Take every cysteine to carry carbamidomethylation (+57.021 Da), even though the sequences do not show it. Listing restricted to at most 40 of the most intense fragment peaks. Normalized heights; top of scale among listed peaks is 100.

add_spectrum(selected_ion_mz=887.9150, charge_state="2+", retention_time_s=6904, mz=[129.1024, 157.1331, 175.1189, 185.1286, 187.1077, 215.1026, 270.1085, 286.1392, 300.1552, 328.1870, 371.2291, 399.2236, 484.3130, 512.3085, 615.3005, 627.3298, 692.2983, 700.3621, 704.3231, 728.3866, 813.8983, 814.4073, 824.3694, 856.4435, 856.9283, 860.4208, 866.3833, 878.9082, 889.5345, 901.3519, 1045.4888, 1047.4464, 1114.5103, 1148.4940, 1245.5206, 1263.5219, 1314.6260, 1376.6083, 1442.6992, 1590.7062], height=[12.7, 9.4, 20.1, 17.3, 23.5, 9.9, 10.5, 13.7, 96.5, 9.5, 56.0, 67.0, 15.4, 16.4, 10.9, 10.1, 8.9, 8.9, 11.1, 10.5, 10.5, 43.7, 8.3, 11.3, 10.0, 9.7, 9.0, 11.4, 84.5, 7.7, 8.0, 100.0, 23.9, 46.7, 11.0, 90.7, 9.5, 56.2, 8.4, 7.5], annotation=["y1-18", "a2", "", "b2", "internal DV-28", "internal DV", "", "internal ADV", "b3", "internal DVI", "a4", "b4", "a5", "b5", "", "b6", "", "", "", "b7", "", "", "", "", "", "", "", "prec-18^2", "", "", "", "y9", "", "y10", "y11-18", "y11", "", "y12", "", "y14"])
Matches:
* LADVIDTPEESDEVDK | probable, 90%
Mods: none; Calculated monoisotopic mass: 1773.8156 Da; Backbone bonds with an ion: 6 of 15; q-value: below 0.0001

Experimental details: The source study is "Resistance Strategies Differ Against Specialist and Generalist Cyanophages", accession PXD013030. Sample details: organism: Synechococcus; treatment: uninfected. Digest: trypsin. Mass spectrometer Q Exactive, fragmentation HCD.